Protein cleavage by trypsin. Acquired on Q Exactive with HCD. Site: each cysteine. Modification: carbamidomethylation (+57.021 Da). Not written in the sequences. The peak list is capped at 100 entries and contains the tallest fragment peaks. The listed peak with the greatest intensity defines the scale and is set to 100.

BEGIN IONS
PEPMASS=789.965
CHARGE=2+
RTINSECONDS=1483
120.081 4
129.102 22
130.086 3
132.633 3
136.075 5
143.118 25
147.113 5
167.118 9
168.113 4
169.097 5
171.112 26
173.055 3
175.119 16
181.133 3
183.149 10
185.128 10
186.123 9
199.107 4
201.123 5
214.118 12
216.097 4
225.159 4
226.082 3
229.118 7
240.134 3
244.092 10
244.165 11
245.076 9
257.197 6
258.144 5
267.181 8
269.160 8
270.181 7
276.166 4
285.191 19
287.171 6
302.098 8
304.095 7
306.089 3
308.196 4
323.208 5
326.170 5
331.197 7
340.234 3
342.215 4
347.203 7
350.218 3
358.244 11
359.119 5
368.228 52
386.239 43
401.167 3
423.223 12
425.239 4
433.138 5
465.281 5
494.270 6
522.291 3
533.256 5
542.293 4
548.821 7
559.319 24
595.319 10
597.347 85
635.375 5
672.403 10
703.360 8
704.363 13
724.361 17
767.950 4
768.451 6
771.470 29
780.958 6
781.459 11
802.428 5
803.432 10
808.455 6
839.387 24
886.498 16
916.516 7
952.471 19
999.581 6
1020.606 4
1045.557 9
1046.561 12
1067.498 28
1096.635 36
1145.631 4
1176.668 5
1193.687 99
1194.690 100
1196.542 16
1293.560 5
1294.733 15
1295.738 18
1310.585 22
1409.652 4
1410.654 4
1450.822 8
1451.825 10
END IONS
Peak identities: y1 +R (175.12), y5 (559.32), y6 +L (672.40), y7 +V (771.47), y8 +D (886.50), y9 +I (999.58), y10 +P (1096.64), y10++ (548.82), y11 +P (1193.69), y11++ (597.35), y12 +T (1294.73), y14 +GV (1450.82), b2 +KG (186.12), b3 +V (285.19), b4 +T (386.24), b8 (808.46), b10 +VL (1020.61), y5-NH3 (542.29), y11-NH3 (1176.67), b2-H2O (168.11), b2-NH3 (169.10), b3-H2O (267.18), b4-H2O (368.23), b5-H2O (465.28), a3 (257.20), a4 (358.24), precursor-H2O++ (780.96), TP-CO internal (171.11), TP internal (199.11), VT internal (201.12), ID internal (229.12), GVT-H2O internal (240.13), GVT internal (258.14), PPI internal (308.20), PID internal (326.17), PPID internal (423.22), PIDV internal (425.24), PPIDV internal (522.29), PPIDVL internal (635.38), y11 M+1 (1194.69), y12 M+1 (1295.74), y14 M+1 (1451.83)
What it could be:
  KGVTPPIDVLPSLSR (near certain, 99%)
Modifications: none | Theoretical neutral mass: 1577.9141 Da | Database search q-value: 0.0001 | From protein: V-type ATP synthase beta chain (atpB, A3DHP1) | Observed mass: 1577.915 Da | Order not shown by the fragments: P11-S14